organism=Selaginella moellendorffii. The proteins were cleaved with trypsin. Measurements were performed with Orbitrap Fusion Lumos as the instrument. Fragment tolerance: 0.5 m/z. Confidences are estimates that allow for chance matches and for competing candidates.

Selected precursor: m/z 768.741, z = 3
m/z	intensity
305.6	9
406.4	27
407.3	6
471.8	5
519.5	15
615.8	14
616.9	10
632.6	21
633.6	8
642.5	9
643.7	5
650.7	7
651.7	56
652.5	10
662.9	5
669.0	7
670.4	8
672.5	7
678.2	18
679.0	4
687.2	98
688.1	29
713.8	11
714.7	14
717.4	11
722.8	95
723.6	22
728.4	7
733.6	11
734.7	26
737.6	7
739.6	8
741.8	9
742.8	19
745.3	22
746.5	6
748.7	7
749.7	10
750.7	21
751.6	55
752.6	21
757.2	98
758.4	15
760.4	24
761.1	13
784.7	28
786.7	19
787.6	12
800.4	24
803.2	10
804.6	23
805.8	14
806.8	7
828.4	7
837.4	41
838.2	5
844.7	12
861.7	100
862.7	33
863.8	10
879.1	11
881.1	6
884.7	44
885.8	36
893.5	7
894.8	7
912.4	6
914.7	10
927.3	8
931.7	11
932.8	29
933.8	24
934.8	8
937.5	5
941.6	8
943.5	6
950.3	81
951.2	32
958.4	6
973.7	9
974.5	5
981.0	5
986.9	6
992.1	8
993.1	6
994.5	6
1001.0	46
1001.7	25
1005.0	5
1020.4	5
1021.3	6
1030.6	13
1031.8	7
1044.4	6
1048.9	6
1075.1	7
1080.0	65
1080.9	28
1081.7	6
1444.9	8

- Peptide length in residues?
  Length: 23 residues.

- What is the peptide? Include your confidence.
  QATTETWLVEAAAAGATILTGTK
ID confidence: high, 99%

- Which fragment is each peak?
  y3 305.6, y4 406.4, y4 M+1 407.3, y5 519.5, y6 632.6, y6 M+1 633.6, b12-H2O++ 642.5, b12++ 651.7, b13++ 687.2, b14-H2O++ 713.8, b14++ 722.8, y7 733.6, b16++ 786.7, b7-H2O 800.4, y8 804.6, y8 M+1 805.8, y17++ or b17++ 837.4, y9 861.7, y9 M+1 862.7, b18-H2O++ 884.7, y10-H2O or b8-NH3 914.7, b8 931.7, y10 932.8, b19++ 950.3, b20++ 1001.0, b9 1030.6, b22++ 1080.0

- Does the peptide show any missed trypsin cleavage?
  None.

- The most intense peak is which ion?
  That's y9 at m/z 861.7, in other words the last 9 residues (GATILTGTK), charge 1+.